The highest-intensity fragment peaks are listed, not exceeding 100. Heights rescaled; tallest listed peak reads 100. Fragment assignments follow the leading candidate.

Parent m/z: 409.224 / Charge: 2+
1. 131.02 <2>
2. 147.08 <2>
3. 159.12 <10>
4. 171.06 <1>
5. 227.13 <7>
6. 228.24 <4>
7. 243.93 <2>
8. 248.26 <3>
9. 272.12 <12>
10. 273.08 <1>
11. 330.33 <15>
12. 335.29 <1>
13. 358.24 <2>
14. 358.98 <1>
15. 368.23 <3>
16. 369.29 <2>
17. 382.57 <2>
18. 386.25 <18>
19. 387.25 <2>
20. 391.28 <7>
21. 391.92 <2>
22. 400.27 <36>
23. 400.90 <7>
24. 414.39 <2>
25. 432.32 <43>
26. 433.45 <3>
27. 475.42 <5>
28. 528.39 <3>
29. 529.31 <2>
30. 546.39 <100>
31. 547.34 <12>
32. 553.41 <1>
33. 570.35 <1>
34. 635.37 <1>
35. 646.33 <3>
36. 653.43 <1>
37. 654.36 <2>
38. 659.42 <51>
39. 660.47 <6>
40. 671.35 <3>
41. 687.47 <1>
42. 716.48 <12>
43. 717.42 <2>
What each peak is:
| m/z | ion |
|---|---|
| 131.02 | a2 |
| 147.08 | y1 |
| 159.12 | b2 |
| 248.26 | y2 |
| 272.12 | b3 |
| 330.33 | y6(2+) |
| 368.23 | b4-H2O |
| 386.25 | b4 |
| 387.25 | b4 M+1 |
| 400.27 | precursor-H2O(2+) |
| 432.32 | y4 |
| 433.45 | y4 M+1 |
| 528.39 | y5-H2O |
| 546.39 | y5 |
| 547.34 | y5 M+1 |
| 570.35 | b6 |
| 659.42 | y6 |
| 660.47 | y6 M+1 |
| 671.35 | b7 |
| 716.48 | y7 |
| 717.42 | y7 M+1 |
What it could be:
* TGINPSTK (confidence 99%)
Mods: none | Formula: C34H60N10O13 | Share of listed intensity explained: 85% | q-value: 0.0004 | Neutral mass: 816.433 Da | Order not fixed by the main ion series: P5-S6

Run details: The sample under study is from Bacteroides thetaiotaomicron. Sample details: strain: 3731. The peptides result from digestion with trypsin. Tandem mass spectra were obtained on LTQ Orbitrap Classic by means of CID fragmentation. Fragment m/z values are accurate only to about 0.5.